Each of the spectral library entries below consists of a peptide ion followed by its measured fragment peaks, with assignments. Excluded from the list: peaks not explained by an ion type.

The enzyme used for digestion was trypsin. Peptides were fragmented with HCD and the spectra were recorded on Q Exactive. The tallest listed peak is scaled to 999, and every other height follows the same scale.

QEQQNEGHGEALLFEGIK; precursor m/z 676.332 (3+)
| 101.071 | 719 | (a1)
| 102.055 | 279 | (Imm-E)
| 110.071 | 597 | (Imm-H)
| 120.081 | 415 | (Imm-F)
| 129.102 | 551 | (y1-H2O)
| 130.086 | 518 | (y1-NH3)
| 147.113 | 760 | (y1)
| 230.114 | 340 | (a2)
| 240.099 | 503 | (b2-H2O)
| 241.081 | 528 | (b2-NH3)
| 258.108 | 267 | (b2)
| 317.219 | 636 | (y3)
| 334.139 | 257 | (int FEG)
| 369.142 | 519 | (b3-NH3)
| 446.259 | 441 | (y4)
| 593.327 | 740 | (y5)
| 595.743 | 518 | (b11-H2O++)
| 607.329 | 474 | (y11++)
| 652.283 | 408 | (b12-H2O++)
| 670.332 | 689 | (p-H2O+++)
| 706.415 | 758 | (y6)
| 757.385 | 311 | (y14++)
| 796.323 | 358 | (b7-H2O)
| 812.903 | 480 | (y15-NH3++)
| 876.934 | 317 | (y16-NH3++)
| 890.546 | 409 | (y8)
| 1019.567 | 310 | (y9)
| 1076.597 | 999 | (y10)
Posterior probability: 0.99